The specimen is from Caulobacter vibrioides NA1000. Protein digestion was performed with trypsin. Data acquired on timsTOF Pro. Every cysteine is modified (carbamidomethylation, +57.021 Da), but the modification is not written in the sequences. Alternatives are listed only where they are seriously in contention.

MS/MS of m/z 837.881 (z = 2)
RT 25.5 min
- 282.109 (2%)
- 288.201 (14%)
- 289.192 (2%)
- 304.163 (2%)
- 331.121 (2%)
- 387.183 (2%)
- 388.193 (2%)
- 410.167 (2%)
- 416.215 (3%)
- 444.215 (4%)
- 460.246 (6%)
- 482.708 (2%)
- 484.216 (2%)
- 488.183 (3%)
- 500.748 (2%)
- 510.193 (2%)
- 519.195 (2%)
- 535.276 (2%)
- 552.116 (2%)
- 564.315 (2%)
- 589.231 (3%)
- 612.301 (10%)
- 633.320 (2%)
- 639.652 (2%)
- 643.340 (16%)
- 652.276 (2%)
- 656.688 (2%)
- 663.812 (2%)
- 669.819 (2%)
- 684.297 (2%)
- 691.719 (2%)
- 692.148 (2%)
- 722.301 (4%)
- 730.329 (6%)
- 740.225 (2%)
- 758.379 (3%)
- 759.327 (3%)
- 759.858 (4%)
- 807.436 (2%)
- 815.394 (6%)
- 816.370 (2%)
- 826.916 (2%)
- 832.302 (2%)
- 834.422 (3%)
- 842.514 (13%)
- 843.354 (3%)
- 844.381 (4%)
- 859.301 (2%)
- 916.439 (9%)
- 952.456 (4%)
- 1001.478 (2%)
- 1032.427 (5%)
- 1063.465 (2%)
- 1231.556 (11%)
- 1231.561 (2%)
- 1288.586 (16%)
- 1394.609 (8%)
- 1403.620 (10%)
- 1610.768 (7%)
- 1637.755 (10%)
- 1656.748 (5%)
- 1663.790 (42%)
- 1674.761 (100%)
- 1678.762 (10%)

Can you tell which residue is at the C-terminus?
Arginine, symbol R.

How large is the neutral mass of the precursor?
1673.747 Da. Working: subtract the proton mass 1.00728 from the m/z, then multiply by 2.

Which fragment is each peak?
304.16 = y(2) | 643.34 = y(5) | 758.38 = y(6) | 815.39 = y(7) | 916.44 = y(8) | 1063.47 = y(9) | 1231.56 = y(11) | 1288.59 = y(12) | 1403.62 = y(13) | 387.18 = b(4) | 444.22 = b(5) | 612.30 = b(7) | 759.33 = b(8) | 1032.43 = b(11) | 416.22 = a(5) | 1674.76 = precursor | 589.23 = PAM(ox)TGD internal

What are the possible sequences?
TGIDGPAM(ox)TGDPELER, firm, 99%

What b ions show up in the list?
b4, b5, b7, b8 and b11.

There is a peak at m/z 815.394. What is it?
m/z: 815.394 | Ion: y(7) | Description: the last 7 residues (GDPELER), charge 1+